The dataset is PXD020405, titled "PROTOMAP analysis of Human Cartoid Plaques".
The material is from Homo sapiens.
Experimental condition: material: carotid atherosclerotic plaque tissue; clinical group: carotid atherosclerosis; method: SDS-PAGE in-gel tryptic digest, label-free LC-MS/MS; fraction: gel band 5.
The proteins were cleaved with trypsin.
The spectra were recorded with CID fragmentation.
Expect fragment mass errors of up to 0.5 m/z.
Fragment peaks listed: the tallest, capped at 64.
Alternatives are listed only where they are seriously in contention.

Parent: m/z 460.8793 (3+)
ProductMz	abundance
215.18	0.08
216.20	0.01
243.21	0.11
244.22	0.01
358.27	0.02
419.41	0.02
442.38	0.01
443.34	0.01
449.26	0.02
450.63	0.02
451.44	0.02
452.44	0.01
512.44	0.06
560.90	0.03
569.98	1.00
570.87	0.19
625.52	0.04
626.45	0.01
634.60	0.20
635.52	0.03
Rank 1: LEDSVTYHC(+71.04)SR
Estimated confidence: speculative
Observed mass: 1379.616 Da
Marked peaks: 215.18 -> a2, 243.21 -> b2, 419.41 -> y6^2, 512.44 -> y8^2, 569.98 -> y9^2, 625.52 -> y10-18^2, 634.60 -> y10^2